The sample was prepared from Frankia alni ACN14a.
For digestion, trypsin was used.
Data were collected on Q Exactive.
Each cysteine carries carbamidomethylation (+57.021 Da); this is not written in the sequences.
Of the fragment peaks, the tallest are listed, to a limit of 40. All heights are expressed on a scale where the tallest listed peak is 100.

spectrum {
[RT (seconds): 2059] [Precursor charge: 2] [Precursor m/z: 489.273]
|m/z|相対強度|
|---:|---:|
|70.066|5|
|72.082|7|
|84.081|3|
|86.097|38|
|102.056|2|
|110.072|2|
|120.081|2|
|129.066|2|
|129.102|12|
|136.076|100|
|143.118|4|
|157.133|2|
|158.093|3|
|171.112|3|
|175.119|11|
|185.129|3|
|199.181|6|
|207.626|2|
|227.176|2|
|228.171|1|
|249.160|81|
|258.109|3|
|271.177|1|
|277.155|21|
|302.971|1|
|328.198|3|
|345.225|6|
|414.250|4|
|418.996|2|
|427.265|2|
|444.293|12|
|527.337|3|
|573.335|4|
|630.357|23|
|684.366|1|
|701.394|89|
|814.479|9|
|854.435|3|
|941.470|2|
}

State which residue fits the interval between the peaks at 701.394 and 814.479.
It works out to 113.085, which fits leucine or isoleucine (L/I) (residue mass 113.084).

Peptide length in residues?
Its length is 9 residues.

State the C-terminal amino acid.
R = arginine.

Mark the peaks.
| m/z | ion |
|---|---|
| 72.082 | V immonium |
| 86.097 | L/I immonium |
| 102.056 | E immonium |
| 129.066 | AG internal |
| 136.076 | Y immonium |
| 143.118 | GI-CO internal |
| 157.133 | LA-CO internal |
| 158.093 | y1-NH3 |
| 171.112 | GI internal |
| 175.119 | y1 |
| 185.129 | LA internal |
| 249.160 | a2 |
| 258.109 | AGE internal |
| 271.177 | y2-NH3 |
| 277.155 | b2 |
| 328.198 | y3-NH3 |
| 345.225 | y3 |
| 427.265 | y4-NH3 |
| 444.293 | y4 |
| 573.335 | y5 |
| 630.357 | y6 |
| 684.366 | y7-NH3 |
| 701.394 | y7 |
| 814.479 | y8 |

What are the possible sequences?
YLAGEVGIR (almost certain)